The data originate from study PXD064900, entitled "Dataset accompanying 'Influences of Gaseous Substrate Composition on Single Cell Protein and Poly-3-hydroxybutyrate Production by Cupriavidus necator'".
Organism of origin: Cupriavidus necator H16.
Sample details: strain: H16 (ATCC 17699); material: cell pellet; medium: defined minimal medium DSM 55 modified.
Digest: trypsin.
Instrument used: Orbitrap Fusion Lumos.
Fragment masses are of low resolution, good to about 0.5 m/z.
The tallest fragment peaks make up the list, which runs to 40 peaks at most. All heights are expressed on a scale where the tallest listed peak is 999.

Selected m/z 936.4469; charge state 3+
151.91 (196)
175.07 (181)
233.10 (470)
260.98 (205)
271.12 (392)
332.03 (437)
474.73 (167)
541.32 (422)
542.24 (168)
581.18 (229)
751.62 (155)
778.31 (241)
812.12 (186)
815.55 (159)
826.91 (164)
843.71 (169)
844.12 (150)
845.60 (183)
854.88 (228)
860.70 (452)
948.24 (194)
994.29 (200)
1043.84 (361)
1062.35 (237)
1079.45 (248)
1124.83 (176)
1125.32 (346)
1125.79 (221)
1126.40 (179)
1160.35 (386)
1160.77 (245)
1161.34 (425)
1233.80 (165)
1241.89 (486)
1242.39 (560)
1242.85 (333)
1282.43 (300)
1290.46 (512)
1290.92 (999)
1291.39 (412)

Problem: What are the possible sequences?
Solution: GAVPYAYTANLGQPDEPDYEDIPRR [0.99]

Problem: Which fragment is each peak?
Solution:
- 175.07: y(1)
- 271.12: y(4)++
- 474.73: y(7)++
- 541.32: y(4)
- 542.24: y(4) 13C
- 751.62: y(12)++
- 815.55: y(13)++ or b(16)-H2O++
- 843.71: y(14)++
- 860.70: y(22)+++
- 948.24: y(7) or y(16)-H2O++
- 1043.84: y(18)++
- 1125.32: y(19)++
- 1160.35: y(9) or y(20)++
- 1242.39: y(21)++
- 1290.92: y(22)++

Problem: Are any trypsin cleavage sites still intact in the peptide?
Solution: The peptide has 1, after R24.

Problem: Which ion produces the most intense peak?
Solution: m/z 1290.92 is y(22)++: the last 22 residues (PYAYTANLGQPDEPDYEDIPRR), charge 2+.

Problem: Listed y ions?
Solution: y1, y4, y7, y12, y14, y18, y19, y21 and y22.